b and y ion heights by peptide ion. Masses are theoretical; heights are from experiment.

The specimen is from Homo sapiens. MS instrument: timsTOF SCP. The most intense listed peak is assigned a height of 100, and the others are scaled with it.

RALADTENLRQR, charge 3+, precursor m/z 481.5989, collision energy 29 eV
228.146	12	b2
230.143	19	y3(2+)
286.685	15	y4(2+)
303.178	10	y2
314.674	20	b6(2+)
341.230	15	b3
343.706	19	y5(2+)
408.228	25	y6(2+)
412.267	47	b4
458.752	52	y7(2+)
459.279	13	y3
516.265	15	y8(2+)
527.294	100	b5
551.784	9	y9(2+)
570.810	16	b10(2+)
608.326	16	y10(2+)
628.341	21	b6
634.839	19	b11(2+)
643.844	13	y11(2+)
686.406	12	y5
757.384	40	b7
815.448	7	y6
871.427	13	b8
984.511	14	b9
1031.523	4	y8
1102.560	8	y9

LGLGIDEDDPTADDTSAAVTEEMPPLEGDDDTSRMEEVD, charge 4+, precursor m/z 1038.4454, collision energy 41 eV
341.218	52	b4
362.156	42	y3
454.302	23	b5
483.713	33	y8(2+)
491.198	46	y4
569.329	29	b6
622.239	52	y5
684.765	52	y12(2+)
698.372	35	b7
749.286	15	y13(2+)
813.399	54	b8
854.354	58	y15(2+)
865.372	37	y7
902.881	100	y16(2+)
928.426	32	b9
966.420	31	y8
968.401	50	y17(2+)
1032.922	50	y18(2+)
1081.447	30	y9
1097.444	38	y19(2+)
1126.526	21	b11
1147.967	54	y20(2+)
1197.502	43	y21(2+)
1197.563	25	b12
1233.020	10	y22(2+)
1362.579	61	y25(2+)
1368.522	30	y12

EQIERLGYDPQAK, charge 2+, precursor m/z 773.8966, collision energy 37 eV
218.150	20	y2
443.261	100	y4
558.288	85	y5
656.336	30	b5
721.352	21	y6
778.373	21	y7
989.505	25	b8
1047.558	23	y9
1104.532	20	b9

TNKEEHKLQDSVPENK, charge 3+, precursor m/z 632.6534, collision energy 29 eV
337.179	90	y6(2+)
434.220	100	b7(2+)
487.251	76	y4
554.791	57	b9(2+)
586.320	83	y5
602.278	65	b5
712.362	57	y12(2+)
739.337	91	b6
776.884	80	y13(2+)
788.378	20	y7

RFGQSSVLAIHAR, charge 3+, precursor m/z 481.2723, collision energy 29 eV
246.156	42	y2
284.172	53	y5(2+)
361.198	49	b3
383.215	63	y3
489.257	32	b4
496.299	100	y4
567.336	74	y5
576.289	33	b5
634.349	34	b12(2+)
663.321	88	b6
680.420	56	y6
762.389	72	b7
779.489	31	y7
866.521	6	y8
875.473	69	b8
1059.595	25	b10

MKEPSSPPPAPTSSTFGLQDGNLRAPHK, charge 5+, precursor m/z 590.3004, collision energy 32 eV
284.172	98	y2
379.181	89	b7(2+)
389.185	62	b3
418.248	38	y7(2+)
427.707	88	b8(2+)
446.759	76	y8(2+)
452.262	34	y4
486.238	24	b4
504.273	57	y9(2+)
511.752	71	b10(2+)
560.279	78	b11(2+)
568.302	63	y10(2+)
573.270	35	b5
624.844	100	y11(2+)
653.355	37	y12(2+)
654.319	29	b13(2+)
660.302	80	b6
726.889	68	y13(2+)
777.413	47	y14(2+)
820.929	49	y15(2+)
854.408	54	b8
892.511	23	y8
951.460	34	b9
963.495	48	y18(2+)
1007.538	39	y9
1022.498	42	b10
1135.597	53	y10

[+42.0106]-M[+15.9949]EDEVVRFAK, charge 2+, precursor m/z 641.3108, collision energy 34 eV
218.150	61	y2
365.218	85	y3
434.123	73	b3
521.319	78	y4
563.165	74	b4
620.388	93	y5
719.456	91	y6
848.499	100	y7
917.403	45	b7
963.526	40	y8
1064.472	65	b8
1092.568	33	y9
1135.509	9	b9